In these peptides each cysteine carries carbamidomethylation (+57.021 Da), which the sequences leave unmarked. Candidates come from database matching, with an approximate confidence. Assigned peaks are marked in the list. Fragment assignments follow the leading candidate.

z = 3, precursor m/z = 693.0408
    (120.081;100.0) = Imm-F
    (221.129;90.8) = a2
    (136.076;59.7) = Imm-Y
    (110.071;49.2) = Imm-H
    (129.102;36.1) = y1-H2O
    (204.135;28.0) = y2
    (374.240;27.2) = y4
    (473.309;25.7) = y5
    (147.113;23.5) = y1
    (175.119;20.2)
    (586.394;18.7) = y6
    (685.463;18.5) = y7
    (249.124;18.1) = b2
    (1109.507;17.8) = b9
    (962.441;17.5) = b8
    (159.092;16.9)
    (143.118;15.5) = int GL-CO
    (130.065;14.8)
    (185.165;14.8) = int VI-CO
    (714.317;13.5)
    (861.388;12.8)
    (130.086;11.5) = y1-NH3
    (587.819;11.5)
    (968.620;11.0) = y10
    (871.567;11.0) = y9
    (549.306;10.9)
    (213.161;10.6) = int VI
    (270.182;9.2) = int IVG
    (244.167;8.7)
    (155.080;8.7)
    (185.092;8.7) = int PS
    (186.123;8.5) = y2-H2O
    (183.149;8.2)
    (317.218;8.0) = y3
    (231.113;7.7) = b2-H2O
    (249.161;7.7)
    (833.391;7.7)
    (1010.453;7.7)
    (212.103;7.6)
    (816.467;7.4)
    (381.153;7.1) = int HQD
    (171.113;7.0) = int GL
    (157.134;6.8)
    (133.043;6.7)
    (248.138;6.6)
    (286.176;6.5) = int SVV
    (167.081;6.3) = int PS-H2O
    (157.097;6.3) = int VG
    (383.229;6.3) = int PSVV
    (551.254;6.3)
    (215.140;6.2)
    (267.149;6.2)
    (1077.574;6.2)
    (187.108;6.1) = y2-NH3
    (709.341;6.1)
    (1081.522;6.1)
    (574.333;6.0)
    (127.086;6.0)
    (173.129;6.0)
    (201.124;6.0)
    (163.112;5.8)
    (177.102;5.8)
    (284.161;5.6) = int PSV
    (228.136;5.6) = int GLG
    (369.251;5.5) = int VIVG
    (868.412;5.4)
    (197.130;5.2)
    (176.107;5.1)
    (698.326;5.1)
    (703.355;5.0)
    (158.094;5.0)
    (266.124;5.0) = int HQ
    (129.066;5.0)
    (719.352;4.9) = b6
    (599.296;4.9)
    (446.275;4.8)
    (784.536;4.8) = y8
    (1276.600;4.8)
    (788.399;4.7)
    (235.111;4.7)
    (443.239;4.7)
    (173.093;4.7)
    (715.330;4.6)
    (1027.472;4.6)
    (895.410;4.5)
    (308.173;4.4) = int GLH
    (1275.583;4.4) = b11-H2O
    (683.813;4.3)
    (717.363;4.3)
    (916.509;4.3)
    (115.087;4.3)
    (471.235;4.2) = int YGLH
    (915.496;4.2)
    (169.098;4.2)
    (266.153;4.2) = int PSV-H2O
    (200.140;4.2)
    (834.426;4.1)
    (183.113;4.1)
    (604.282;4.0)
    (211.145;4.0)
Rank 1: TFYGLHQDFPSVVIVGLGK - confident, 99%
Mods: none
Theoretical neutral mass: 2076.1044 Da
Mass error: -1.8 ppm
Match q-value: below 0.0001
Taxon: Oryctolagus cuniculus
Precursor neutral mass: 2076.101 Da
Residues whose order the peaks leave open: T1-F2, Y3-H6, Q7-D8

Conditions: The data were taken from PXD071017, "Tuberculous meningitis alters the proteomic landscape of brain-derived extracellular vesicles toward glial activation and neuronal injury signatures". The biological source of the sample is Oryctolagus cuniculus. Experimental condition: material: brain-derived extracellular vesicles. Proteins were digested with trypsin. Spectrometer: Orbitrap Exploris 240.